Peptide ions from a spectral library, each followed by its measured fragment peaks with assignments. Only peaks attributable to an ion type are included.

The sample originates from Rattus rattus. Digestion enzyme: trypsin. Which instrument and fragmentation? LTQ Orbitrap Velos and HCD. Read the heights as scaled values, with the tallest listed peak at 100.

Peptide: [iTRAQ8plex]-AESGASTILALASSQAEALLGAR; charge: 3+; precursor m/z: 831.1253
    peak 101.072 12 (immonium Q)
    peak 158.092 14 (y1-NH3)
    peak 175.119 41 (y1)
    peak 272.125 15 (int(AEA))
    peak 286.150 12 (y3-NH3)
    peak 303.176 32 (y3)
    peak 305.209 15 (cleaved tag)
    peak 376.248 30 (b1)
    peak 416.262 16 (y4)
    peak 505.289 26 (b2)
    peak 529.340 9 (y5)
    peak 592.321 16 (b3)
    peak 600.383 33 (y6)
    peak 631.333 9 (b4-H2O)
    peak 649.339 56 (b4)
    peak 720.375 52 (b5)
    peak 729.432 13 (y7)
    peak 789.401 34 (b6-H2O)
    peak 800.467 19 (y8)
    peak 807.415 21 (b6)
    peak 890.447 100 (b7-H2O)
    peak 908.459 63 (b7)
    peak 1003.531 26 (b8-H2O)
    peak 1015.551 18 (y10)
    peak 1021.542 39 (b8)
    peak 1102.595 15 (y11)
    peak 1103.586 20 (y11 M+1)
    peak 1173.633 17 (y12)
    peak 1174.617 16 (y12 M+1)
How sure: high

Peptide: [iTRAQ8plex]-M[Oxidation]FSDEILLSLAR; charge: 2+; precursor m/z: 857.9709
    peak 102.055 14 (immonium E)
    peak 112.087 14 (immonium R-NH3)
    peak 158.092 40 (y1-NH3)
    peak 175.119 100 (y1)
    peak 229.130 33 (y2-NH3)
    peak 246.157 15 (y2)
    peak 342.214 12 (y3-NH3)
    peak 359.241 12 (y3)
    peak 446.272 16 (y4)
    peak 452.245 14 (b1)
    peak 559.357 10 (y5)
    peak 672.438 11 (y6)
    peak 737.374 21 (b4-CH4SO)
    peak 866.419 19 (b5-CH4SO)
    peak 914.565 13 (y8)
How sure: high